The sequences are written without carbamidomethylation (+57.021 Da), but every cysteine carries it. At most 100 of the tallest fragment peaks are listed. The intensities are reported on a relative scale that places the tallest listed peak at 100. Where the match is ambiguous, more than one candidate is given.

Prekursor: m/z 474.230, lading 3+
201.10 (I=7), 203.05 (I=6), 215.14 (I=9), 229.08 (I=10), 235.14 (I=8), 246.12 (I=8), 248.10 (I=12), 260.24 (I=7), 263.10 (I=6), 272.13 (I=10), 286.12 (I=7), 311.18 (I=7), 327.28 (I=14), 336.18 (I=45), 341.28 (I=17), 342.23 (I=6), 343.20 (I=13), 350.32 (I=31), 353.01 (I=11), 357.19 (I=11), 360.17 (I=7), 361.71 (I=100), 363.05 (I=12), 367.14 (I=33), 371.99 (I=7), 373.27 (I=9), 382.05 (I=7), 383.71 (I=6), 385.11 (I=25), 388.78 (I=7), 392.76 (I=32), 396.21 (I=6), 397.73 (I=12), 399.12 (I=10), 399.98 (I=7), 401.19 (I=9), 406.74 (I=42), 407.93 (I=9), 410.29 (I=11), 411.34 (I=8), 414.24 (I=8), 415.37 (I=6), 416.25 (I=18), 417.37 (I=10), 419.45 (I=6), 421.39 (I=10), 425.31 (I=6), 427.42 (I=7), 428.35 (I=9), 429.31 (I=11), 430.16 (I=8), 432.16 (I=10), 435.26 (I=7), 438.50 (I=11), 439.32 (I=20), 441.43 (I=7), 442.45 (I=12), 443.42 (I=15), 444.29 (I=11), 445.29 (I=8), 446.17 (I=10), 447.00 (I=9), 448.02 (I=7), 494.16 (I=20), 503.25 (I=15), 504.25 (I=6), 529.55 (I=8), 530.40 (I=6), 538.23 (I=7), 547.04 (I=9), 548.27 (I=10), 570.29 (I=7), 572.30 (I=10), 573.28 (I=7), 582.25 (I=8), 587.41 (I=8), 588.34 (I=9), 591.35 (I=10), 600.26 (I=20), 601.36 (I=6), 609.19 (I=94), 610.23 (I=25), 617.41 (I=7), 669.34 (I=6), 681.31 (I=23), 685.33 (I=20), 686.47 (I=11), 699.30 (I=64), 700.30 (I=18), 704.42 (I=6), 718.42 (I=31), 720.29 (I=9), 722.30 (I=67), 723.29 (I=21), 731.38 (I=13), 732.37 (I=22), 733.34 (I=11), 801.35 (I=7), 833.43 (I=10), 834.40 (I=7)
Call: EREAGGVLDMDTK - confident
Elemental formula: C57H97N17O23S | Bonds covered: 8 of 12 | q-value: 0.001 | Precursor neutral mass: 1419.668 Da | Termini: one end was not made by the enzyme | Order taken from the database: E1-R2, E3-G5, T12-K13
Explained peaks: y2+ at 248.10 | b5++ at 272.13 | b2+ at 286.12 | b7++ at 350.32 | y6++ at 361.71 | y3+ at 363.05 | b8++ at 406.74 | y4+ at 494.16 | b6-H2O+ at 582.25 | b11++ at 587.41 | b6+ at 600.26 | b6+ M+1 at 601.36 | y5+ at 609.19 | y5+ M+1 at 610.23 | b7-H2O+ at 681.31 | b7+ at 699.30 | b7+ M+1 at 700.30 | y6+ at 722.30 | y6+ M+1 at 723.29

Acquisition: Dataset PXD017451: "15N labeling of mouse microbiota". The sample: organism: Mus musculus gut microbiota; material: stool; treatment: 15N-labelled diet; mixture: labelled sample plus unlabelled day 0 reference. The enzyme used for digestion was trypsin. The spectra come from LTQ Orbitrap Elite, and fragmentation was by CID. MS2 resolution: low (0.5 m/z tolerance).